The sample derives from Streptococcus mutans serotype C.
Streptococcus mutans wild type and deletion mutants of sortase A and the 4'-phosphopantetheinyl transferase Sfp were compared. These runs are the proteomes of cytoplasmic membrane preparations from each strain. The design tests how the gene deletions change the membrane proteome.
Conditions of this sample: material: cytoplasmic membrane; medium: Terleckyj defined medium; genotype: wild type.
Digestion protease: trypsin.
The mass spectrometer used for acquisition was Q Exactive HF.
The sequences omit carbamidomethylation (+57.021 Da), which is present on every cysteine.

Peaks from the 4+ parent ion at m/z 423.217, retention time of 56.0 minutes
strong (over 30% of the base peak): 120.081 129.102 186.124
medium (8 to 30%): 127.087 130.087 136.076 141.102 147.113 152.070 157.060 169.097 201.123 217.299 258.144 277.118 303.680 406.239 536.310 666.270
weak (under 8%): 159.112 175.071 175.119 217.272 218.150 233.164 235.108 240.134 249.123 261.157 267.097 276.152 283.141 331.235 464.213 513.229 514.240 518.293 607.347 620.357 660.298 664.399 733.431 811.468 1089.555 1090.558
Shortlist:
1. NVSDGKYDFKIFEK - high
Chemical formula: C78H116N18O24
Calculated monoisotopic mass: 1688.8410 Da
Explained intensity: 70%
Labelled peaks: 120.081 (Imm-F) | 129.102 (y1-H2O) | 130.087 (y1-NH3) | 136.076 (Imm-Y) | 147.113 (y1) | 186.124 (a2) | 233.164 (int. IF-CO) | 249.123 (int. FE-CO) | 258.144 (y2-H2O) | 261.157 (int. IF) | 276.152 (y2) | 277.118 (int. FE) | 283.141 (b3-H2O) | 406.239 (y6²⁺) | 464.213 (int. DGKY) | 518.293 (y4-H2O) | 536.310 (y4) | 664.399 (y5) | 811.468 (y6) | 1089.555 (y8) | 1090.558 (y8 13C)